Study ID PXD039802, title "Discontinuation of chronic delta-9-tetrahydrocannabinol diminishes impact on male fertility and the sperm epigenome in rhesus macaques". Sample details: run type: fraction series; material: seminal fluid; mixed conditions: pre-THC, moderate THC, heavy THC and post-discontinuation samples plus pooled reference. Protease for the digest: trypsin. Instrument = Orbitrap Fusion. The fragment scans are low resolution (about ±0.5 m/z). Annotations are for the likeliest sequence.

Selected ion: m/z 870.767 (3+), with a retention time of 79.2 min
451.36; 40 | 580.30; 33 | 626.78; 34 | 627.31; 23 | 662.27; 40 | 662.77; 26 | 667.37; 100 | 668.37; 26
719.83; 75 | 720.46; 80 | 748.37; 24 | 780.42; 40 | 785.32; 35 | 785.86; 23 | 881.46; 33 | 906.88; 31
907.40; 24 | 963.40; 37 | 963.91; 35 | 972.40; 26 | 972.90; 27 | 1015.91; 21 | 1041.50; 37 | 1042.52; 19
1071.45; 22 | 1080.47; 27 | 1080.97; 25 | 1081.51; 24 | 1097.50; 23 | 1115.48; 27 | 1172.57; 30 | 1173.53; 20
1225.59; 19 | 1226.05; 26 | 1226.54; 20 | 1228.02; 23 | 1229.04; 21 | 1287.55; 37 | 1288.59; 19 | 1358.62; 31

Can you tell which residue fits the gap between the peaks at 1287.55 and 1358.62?
Taking the difference yields 71.07, in agreement with alanine (A), residue mass 71.04.

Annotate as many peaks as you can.
451.36 -> y1, 580.30 -> y2, 667.37 -> y3, 780.42 -> y4, 881.46 -> y5, 1041.50 -> y6, 1172.57 -> y7, 1287.55 -> y8, 1358.62 -> y9, 748.37 -> y10^2, 1115.48 -> b7, 626.78 -> b8^2, 662.27 -> b9^2, 719.83 -> b10^2, 785.32 -> b11^2, 972.90 -> b14^2, 1015.91 -> b15^2, 1080.47 -> b16^2, 1097.50 -> b7-H2O, 906.88 -> b13-H2O^2, 963.40 -> b14-H2O^2, 1071.45 -> b16-H2O^2, 668.37 -> y3 iso1, 1042.52 -> y6 iso1, 1173.53 -> y7 iso1, 1288.59 -> y8 iso1

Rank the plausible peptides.
(+304.21)-NAETFTFHADMC(+57.02)TLSEK(+304.21) [99%]

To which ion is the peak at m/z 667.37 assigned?
m/z 667.37 is due to y3, that is, the last 3 residues (SEK), charge 1+.

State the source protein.
Albumin (ALB, Q28522), residues 519 to 535; it is shared, with other genes numbering 1.

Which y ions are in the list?
y1, y2, y3, y4, y5, y6, y7, y8, y9 and y10.